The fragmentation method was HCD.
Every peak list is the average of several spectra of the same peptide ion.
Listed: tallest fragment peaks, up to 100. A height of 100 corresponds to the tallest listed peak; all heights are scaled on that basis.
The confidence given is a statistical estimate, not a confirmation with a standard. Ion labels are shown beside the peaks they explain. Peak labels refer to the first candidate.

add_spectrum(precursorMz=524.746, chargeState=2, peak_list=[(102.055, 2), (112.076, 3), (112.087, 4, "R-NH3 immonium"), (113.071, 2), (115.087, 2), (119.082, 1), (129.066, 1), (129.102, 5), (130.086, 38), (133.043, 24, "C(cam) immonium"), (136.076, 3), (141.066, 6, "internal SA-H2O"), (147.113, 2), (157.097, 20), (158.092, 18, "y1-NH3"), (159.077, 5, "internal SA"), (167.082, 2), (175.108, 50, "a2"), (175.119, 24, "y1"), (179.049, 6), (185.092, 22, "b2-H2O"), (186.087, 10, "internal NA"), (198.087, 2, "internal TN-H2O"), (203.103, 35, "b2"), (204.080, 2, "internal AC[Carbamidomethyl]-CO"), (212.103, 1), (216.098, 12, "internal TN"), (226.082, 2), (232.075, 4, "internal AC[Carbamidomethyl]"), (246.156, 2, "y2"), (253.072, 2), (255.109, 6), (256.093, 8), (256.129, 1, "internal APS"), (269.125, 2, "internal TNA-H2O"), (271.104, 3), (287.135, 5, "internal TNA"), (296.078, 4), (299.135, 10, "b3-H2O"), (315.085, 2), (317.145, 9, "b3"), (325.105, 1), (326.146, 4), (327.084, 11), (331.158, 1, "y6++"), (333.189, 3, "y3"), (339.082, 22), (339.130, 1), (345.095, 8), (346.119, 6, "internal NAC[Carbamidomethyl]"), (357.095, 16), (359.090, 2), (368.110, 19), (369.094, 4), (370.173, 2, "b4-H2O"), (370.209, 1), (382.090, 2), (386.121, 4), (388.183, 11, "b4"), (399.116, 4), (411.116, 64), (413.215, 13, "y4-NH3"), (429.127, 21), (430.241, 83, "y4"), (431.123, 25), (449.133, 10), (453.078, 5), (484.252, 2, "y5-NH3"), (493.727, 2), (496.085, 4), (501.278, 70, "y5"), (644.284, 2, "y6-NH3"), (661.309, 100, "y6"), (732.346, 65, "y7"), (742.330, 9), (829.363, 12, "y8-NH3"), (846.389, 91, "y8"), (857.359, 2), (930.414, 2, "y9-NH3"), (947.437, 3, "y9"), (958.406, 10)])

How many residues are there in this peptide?
It contains 10 residues.

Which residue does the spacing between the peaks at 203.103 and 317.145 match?
gap=114.042; residue=asparagine (N); residue mass=114.043

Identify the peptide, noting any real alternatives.
TTNAC[Carbamidomethyl]APSAR - 99%

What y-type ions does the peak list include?
y1, y2, y3, y4, y5, y6, y7, y8 and y9.

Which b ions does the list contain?
b2, b3 and b4.

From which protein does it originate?
Keratin, type II cuticular Hb6 (KRT86, O43790), residues 466 to 475.

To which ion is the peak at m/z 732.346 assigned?
m/z 732.346, ion y7, the last 7 residues (ACAPSAR), charge 1+.